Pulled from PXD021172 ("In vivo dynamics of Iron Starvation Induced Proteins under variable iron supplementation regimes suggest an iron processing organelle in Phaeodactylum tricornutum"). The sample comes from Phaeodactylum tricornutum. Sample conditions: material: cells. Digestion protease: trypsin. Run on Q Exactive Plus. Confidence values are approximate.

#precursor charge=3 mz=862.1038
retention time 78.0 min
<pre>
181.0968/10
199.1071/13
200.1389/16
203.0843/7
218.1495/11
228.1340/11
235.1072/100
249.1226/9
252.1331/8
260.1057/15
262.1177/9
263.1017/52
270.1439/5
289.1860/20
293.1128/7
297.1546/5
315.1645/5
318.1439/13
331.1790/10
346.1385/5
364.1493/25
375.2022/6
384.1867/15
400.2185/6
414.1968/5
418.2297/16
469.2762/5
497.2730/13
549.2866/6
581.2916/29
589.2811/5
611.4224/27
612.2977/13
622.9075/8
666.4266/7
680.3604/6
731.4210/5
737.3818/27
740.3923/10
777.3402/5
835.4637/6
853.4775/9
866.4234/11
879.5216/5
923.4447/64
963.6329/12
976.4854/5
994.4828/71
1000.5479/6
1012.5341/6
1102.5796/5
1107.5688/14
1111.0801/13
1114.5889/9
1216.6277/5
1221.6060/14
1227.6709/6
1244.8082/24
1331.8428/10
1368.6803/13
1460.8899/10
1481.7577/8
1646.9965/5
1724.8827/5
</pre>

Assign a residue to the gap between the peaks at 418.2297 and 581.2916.
They sit 163.0619 apart, and that matches tyrosine (Y) (residue mass 163.0633).

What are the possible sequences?
DFTPTANIDKLFNIAGEGVYEAAK
Probability: 0.99
Other possibilities: none

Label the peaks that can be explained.
181.10 internal TP-H2O, 199.11 internal TP, 200.14 y2-H2O, 218.15 y2, 228.13 internal NI, 235.11 a2, 249.12 internal FT, 252.13 internal PTA-H2O, 262.12 internal FN, 263.10 b2, 270.14 internal PTA, 289.19 y3, 293.11 internal YE, 346.14 b3-H2O, 364.15 b3, 375.20 internal LFN, 384.19 internal PTAN, 400.22 y4-H2O, 414.20 internal ANID, 418.23 y4, 497.27 internal PTANI, 581.29 y5, 612.30 internal PTANID, 680.36 y6, 737.38 y7, 866.42 y8, 923.44 y9, 994.48 y10, 1107.57 y11, 1111.08 y21++, 1216.63 b11, 1221.61 y12, 1368.68 y13, 1481.76 y14, 1724.88 y16